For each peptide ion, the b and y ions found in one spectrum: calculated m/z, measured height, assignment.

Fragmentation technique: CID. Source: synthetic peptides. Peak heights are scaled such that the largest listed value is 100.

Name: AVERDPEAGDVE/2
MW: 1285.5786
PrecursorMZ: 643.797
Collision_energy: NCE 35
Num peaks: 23
247.129 7 y2
362.156 2 y3
399.193 1 b7++
419.177 7 y4
434.712 3 b8++
456.257 6 b4
463.222 2 b9++
490.214 11 y5
520.736 56 b10++
558.744 7 y10++
570.270 100 b11++
571.283 61 b5
608.278 2 y11++
619.257 2 y6
716.310 9 y7
797.379 22 b7
831.337 3 y8
868.416 19 b8
925.437 7 b9
987.438 2 y9
1040.464 38 b10
1116.480 4 y10
1139.533 10 b11

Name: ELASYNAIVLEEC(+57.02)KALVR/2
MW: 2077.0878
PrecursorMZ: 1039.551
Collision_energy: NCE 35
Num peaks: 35
387.271 5 y3
401.203 1 b4
458.309 11 y4
559.305 1 y9++
586.404 4 y5
665.382 2 y11++
678.309 3 b6
700.900 4 y12++
746.434 21 y6
749.346 6 b7
757.922 11 y13++
839.453 13 y14++
846.419 5 b15++
862.430 8 b8
875.477 33 y7
882.969 26 y15++
902.961 3 b16++
918.488 44 y16++
952.495 2 b17++
961.499 9 b9
975.030 16 y17++
1004.519 59 y8
1074.583 3 b10
1117.603 90 y9
1203.626 3 b11
1216.672 100 y10
1329.756 42 y11
1332.668 3 b12
1400.793 21 y12
1514.836 23 y13
1677.899 5 y14
1691.831 5 b15
1764.931 2 y15
1804.915 3 b16
1903.983 6 b17

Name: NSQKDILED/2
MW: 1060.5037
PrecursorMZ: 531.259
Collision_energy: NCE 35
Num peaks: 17
202.082 2 b2
263.087 14 y2
330.141 3 b3
376.171 8 y3
400.219 8 b7++
430.722 2 y7++
458.236 2 b4
464.740 100 b8++
474.238 6 y8++
489.255 2 y4
573.263 2 b5
604.282 2 y5
686.347 15 b6
732.377 7 y6
799.431 39 b7
860.436 7 y7
928.473 7 b8

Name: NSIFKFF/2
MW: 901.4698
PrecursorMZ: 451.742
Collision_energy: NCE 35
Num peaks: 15
166.086 13 y1
202.082 24 b2
295.668 1 b5++
313.155 10 y2
315.166 55 b3
351.205 4 y5++
369.203 8 b6++
394.721 11 y6++
441.250 7 y3
462.235 2 b4
588.318 100 y4
590.330 5 b5
701.402 56 y5
737.398 20 b6
788.434 3 y6

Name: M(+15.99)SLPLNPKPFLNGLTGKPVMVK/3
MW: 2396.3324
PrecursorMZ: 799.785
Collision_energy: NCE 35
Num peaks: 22
235.075 2 b2
348.159 9 b3
515.310 1 y10++
572.331 2 y11++
573.343 4 y5
672.339 2 b6
684.871 8 b12++
713.382 3 b13++
750.934 5 y14++
758.459 5 y7
769.391 5 b7
859.507 9 y8
863.508 21 y16++
913.006 1 b17++
920.529 9 y17++
977.071 2 y18++
1011.066 1 b19++
1025.598 100 y19++
1029.613 2 y10
1082.140 5 y20++
1126.121 4 b21++
1143.655 1 y11

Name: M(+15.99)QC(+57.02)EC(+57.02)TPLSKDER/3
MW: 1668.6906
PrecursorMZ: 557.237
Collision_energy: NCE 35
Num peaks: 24
175.119 6 y1
276.101 12 b2
304.162 89 y2
317.661 2 y5++
374.203 4 y6++
419.188 7 y3
422.730 31 y7++
436.132 5 b3
473.254 13 y8++
547.283 17 y4
617.790 29 y10++
626.262 2 b10++
634.315 12 y5
683.775 98 b11++
697.806 100 y11++
725.205 2 b5
747.400 3 y6
748.297 5 b12++
761.835 10 y12++
826.253 7 b6
844.452 10 y7
945.500 2 y8
1036.390 2 b8
1123.422 2 b9

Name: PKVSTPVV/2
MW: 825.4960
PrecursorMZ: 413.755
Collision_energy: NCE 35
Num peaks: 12
118.086 2 y1
217.155 4 y2
226.155 7 b2
305.682 12 b6++
314.207 29 y3
325.223 4 b3
355.216 100 b7++
513.303 24 b5
601.356 5 y6
610.356 5 b6
709.424 45 b7
729.451 2 y7

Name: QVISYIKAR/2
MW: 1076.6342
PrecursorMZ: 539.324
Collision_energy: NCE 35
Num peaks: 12
228.134 20 b2
246.156 10 y2
341.218 10 b3
369.219 20 y6++
374.251 20 y3
416.750 10 b7++
425.761 40 y7++
487.335 50 y4
591.314 20 b5
650.398 30 y5
737.430 70 y6
850.515 100 y7